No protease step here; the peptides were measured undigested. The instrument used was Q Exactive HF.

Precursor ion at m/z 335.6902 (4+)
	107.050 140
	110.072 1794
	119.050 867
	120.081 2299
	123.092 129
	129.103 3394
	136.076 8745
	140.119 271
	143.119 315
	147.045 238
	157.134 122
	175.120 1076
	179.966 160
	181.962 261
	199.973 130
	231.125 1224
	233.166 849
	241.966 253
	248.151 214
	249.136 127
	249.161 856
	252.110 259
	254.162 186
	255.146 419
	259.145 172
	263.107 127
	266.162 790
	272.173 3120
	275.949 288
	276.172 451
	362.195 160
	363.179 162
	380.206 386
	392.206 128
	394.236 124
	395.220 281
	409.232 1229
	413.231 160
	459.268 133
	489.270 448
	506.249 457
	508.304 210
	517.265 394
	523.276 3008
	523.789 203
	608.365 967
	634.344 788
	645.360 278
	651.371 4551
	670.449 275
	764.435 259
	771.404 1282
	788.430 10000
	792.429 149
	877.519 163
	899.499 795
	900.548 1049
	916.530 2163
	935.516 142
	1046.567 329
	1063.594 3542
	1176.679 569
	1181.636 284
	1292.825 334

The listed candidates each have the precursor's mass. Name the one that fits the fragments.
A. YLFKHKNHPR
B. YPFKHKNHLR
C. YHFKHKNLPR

Answer: A

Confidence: 99%
Assignments: y1 175.120, y2 272.173, y3 409.232, y4 523.276, y5 651.371, y6 788.430, y7 916.530, y8 1063.594, y9 1176.679, y2-18 254.162, y2-17 255.146, y3-17 392.206, y4-17 506.249, y5-17 634.344, y6-17 771.404, y7-17 899.499, y8-17 1046.567, y8-17(2+) 523.789, b2-18 259.145, a2 249.161, internal NH 252.110, internal KH 266.162, internal FK 276.172, internal HKN 380.206, internal FKH 413.231, internal KHKN 508.304, internal HKNH 517.265, immonium H 110.072, immonium F 120.081, immonium Y 136.076